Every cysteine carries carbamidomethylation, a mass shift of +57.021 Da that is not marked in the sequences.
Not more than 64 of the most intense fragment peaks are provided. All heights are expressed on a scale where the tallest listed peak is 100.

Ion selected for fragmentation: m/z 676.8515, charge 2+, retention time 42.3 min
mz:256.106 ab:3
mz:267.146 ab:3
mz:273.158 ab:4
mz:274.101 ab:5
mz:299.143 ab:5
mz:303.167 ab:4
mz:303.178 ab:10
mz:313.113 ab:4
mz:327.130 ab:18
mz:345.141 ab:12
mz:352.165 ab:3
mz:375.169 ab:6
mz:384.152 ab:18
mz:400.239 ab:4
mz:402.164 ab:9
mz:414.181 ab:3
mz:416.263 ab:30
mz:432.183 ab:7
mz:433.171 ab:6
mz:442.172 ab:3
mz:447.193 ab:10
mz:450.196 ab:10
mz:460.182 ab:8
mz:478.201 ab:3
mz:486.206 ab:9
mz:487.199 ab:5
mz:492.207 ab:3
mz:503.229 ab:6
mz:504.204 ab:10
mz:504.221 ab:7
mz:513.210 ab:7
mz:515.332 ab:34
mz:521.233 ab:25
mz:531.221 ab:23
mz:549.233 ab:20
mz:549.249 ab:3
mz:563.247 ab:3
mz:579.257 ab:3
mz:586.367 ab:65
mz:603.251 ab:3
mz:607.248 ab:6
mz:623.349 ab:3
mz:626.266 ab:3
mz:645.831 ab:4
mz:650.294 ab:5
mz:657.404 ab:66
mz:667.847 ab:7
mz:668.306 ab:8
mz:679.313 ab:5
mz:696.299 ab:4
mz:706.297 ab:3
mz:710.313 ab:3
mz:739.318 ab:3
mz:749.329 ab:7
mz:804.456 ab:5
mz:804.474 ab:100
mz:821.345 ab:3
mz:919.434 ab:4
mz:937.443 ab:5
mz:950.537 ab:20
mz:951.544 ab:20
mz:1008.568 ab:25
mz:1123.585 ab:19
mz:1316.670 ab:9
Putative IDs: {"AGTDGFFAAVLQR": "99%"}
Modified residues: none | Mass error: -0.0 ppm | Backbone bonds with an ion: 9 of 12 | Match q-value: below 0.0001 | Protein match: tRNA/rRNA methyltransferase (CCNA_01691, A0A0H3C8K3) | Organism: Caulobacter vibrioides | Neutral mass: 1351.688 Da | Stretches of unproven order: A1-T3, Q12-R13
Assigned peaks: {"y7": 804.474, "y6": 657.404, "y5": 586.367, "y4": 515.332, "y3": 416.263, "y9": 1008.568, "a6": 521.233, "b6-H2O": 531.221, "y8": 951.544, "b6": 549.233, "y10": 1123.585, "b4-H2O": 327.130, "b5-H2O": 384.152, "b4": 345.141, "y2": 303.178, "b5": 402.164, "a7": 668.306, "parent-H2O++": 667.847, "b8-H2O": 749.329, "b10": 937.443, "b10-H2O": 919.434, "b7": 696.299, "internal GFF": 352.165}

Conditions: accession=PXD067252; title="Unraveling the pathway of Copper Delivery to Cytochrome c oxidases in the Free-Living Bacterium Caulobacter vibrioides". Sample: Caulobacter vibrioides NA1000. The sample: strain: NA1000; material: whole cells. The protease here was trypsin. Tandem mass spectra were obtained on timsTOF Pro.